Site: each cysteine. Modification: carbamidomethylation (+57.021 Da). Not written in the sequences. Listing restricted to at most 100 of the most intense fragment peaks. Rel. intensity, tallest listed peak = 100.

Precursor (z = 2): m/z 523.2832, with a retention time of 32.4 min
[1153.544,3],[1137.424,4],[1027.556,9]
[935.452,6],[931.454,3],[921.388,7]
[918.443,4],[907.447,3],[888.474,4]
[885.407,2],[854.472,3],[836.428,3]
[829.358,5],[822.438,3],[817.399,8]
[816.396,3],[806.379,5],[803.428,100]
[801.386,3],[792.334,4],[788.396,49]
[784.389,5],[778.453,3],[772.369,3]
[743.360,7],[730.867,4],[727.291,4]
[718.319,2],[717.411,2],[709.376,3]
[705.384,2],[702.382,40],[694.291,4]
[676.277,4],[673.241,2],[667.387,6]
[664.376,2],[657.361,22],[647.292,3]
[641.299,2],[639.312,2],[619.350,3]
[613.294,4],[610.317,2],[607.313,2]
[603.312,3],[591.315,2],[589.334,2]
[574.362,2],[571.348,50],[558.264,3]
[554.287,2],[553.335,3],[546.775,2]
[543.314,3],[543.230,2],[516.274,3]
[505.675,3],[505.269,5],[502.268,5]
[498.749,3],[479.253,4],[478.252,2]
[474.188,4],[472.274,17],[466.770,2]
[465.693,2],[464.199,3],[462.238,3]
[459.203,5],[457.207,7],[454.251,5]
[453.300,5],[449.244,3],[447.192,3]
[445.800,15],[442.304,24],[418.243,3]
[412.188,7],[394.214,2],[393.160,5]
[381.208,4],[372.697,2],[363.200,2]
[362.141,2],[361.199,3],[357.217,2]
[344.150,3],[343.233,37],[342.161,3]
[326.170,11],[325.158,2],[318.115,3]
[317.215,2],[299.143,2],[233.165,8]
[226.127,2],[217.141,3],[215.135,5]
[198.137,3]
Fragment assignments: a2 215.135; b3-H2O 326.170; y3 343.233; y4 442.304; b4-H2O 457.207; y5-H2O 553.335; y5 571.348; y6 702.382; y7 803.428
What it could be: {"EITMEVPVK": 0.99}
Mods: none | Share of listed intensity explained: 41% | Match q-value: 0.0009 | Precursor neutral mass: 1044.552 Da

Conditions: The sample derives from Flavobacterium johnsoniae. Cleaved with trypsin. MS used: timsTOF Pro.